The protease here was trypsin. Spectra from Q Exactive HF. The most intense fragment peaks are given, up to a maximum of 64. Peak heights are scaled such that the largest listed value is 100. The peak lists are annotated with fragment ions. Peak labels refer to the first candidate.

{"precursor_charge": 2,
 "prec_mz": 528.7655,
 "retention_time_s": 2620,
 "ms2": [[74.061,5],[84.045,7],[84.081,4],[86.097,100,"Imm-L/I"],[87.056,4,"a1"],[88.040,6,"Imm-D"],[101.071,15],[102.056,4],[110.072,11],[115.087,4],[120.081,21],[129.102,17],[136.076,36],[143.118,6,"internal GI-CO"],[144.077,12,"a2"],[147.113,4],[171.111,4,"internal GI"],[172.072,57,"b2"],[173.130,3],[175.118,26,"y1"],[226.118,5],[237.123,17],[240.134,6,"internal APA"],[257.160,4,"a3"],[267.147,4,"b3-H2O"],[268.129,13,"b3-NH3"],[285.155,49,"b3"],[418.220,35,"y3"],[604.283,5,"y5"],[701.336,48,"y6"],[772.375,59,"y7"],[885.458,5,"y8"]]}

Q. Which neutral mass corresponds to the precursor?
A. 1055.516 Da. Working: subtract the proton mass 1.00728 from the m/z, then multiply by 2.

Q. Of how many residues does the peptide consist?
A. Residues: 10.

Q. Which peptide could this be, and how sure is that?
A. NGIAPADWGR (99%)

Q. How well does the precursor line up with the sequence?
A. Expected m/z 528.7647; deviation +1.5 ppm.